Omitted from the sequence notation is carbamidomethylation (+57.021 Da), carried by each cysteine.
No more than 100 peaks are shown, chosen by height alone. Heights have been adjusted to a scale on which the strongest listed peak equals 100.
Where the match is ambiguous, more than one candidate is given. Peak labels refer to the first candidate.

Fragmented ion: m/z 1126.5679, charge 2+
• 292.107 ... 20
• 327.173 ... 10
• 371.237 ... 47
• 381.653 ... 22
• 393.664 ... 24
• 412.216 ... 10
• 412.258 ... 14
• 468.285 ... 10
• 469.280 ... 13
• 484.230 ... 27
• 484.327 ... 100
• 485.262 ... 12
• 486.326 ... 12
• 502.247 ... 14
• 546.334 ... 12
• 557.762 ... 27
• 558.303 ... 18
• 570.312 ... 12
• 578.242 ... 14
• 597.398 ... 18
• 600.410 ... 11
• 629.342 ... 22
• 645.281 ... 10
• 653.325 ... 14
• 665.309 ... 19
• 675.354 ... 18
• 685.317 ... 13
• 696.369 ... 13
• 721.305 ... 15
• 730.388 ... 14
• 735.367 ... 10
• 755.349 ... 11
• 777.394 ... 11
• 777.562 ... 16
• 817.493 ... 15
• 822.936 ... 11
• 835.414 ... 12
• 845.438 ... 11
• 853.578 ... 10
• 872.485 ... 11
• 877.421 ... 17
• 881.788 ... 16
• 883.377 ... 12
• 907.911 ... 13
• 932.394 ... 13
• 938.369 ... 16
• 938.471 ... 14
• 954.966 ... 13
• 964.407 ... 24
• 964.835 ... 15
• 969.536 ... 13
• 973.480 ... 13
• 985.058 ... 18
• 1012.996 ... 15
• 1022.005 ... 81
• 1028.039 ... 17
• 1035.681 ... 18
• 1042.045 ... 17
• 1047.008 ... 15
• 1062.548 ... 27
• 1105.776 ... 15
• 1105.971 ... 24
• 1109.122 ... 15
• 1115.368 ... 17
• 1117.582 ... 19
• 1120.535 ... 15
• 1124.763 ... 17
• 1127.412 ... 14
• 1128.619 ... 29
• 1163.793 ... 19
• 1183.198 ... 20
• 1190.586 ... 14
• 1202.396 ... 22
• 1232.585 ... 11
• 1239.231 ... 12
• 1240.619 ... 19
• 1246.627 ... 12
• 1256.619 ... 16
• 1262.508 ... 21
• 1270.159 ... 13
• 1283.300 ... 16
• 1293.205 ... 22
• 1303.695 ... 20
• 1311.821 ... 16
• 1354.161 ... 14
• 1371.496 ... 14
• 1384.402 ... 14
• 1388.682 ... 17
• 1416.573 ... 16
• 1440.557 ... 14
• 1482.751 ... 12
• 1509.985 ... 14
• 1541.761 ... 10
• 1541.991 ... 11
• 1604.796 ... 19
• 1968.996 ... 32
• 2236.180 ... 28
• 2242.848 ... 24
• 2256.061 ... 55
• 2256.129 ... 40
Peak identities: 1190.586 (y10), 502.247 (b5), 835.414 (b8 +FVS), 1062.548 (b10 +NL), 484.230 (b5-H2O)
Proposed peptides:
  DSVTVFVSNLPYSIEEPEVK, probability 60%
Measured neutral mass: 2251.121 Da

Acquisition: The biological material was derived from Mus musculus. Sample conditions: material: sperm from caudal epididymis; time: 8 weeks old; multiplexed genotypes: Tmem232 knockout and wild type. Peptides were generated by digestion with trypsin. Tandem mass spectra were obtained on timsTOF Pro. Fragment peaks have been charge-reduced to 1+ wherever their charge could be determined.